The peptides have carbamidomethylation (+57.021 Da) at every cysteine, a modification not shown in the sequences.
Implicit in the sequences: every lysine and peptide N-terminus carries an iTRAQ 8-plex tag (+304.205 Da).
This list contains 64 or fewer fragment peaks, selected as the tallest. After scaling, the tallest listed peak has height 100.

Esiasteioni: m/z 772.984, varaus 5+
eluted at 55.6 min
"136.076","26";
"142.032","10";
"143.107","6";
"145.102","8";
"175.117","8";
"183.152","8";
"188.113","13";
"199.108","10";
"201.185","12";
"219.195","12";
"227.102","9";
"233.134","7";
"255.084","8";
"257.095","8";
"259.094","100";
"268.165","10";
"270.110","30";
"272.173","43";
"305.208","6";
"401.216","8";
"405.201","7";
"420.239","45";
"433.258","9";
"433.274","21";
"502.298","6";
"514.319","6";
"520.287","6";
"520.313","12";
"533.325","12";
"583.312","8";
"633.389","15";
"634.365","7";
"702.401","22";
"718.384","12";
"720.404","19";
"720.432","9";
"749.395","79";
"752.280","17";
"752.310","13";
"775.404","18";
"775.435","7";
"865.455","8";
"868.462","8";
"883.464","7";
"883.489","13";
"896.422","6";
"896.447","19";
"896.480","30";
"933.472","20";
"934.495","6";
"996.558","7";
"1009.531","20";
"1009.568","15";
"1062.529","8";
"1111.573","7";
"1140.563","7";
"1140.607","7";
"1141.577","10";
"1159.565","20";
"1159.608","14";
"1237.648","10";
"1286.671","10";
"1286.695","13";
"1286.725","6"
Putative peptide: QSLSYLDGSLPGDYGFDPLGLSDPEGTGGFIEPR
Estimated probability: 90%
Not ruled out: none
Modified residues: only the fixed ones
Explained intensity: 36%
Bonds covered: 15 of 33
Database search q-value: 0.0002
From protein: Chlorophyll a-b binding protein, chloroplastic (Ahy_A07g031002, A0A445C2K4)
Location: 60-93
Neutral mass: 3859.884 Da
Peak assignments:
- 272.173: y2
- 270.110: internal PGD
- 136.076: immonium Y
- 702.401: b4-H2O
- 433.274: b1
- 933.472: y9
- 1159.565: y11
- 775.404: y7
- 633.389: b3
- 883.489: b5
- 520.313: b2
- 718.384: y6
- 1141.577: y11-H2O
- 268.165: internal LPG
- 1237.648: b9-H2O
- 720.432: b4
- 583.312: internal PLGLSD
- 175.117: y1
- 401.216: y3
- 1062.529: y10
- 865.455: b5-H2O
- 1111.573: b7
- 996.558: b6
- 502.298: b2-H2O

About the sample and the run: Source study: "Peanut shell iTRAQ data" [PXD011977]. Source organism: Arachis hypogaea. For digestion, trypsin was used. The measurements were made on TripleTOF 5600.